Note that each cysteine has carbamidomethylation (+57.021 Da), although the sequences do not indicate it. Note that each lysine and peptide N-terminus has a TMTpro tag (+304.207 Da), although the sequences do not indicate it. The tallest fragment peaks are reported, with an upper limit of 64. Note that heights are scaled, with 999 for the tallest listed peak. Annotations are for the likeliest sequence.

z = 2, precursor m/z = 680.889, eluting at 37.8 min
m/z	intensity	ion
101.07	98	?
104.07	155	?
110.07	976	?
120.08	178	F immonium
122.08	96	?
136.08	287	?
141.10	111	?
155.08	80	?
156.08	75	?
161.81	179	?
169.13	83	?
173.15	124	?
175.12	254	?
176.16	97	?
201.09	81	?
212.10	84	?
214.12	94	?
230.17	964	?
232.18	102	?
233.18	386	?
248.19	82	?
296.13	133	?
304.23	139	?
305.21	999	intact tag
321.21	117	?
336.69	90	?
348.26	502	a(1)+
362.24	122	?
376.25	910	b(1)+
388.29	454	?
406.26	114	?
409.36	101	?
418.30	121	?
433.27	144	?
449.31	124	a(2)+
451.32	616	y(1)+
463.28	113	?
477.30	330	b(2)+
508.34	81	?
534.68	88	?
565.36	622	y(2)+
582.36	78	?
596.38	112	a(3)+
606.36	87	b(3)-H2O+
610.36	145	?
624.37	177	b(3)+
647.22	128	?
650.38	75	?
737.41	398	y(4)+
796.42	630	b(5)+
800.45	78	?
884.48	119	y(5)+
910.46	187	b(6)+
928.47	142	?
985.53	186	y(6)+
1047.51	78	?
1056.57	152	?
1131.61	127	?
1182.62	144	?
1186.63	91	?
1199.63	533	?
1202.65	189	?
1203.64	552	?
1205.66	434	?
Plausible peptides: {"ATFGDNK": "good"}
Elemental formula: C48[13C]14H99N11[15N]4O18
Bond coverage: 5 of 6
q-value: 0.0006
Protein: Prolyl endopeptidase-like (PREPL, Q4J6C6)
Protein positions: 233-239
Measured neutral mass: 1359.763 Da
Order taken from the database: G4-D5

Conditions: Sample source (organism): Homo sapiens. Experimental condition: strain: PC3; fraction: 12. Digestion was done with trypsin. Mass spectrometer: Q Exactive. Fragmentation method: HCD.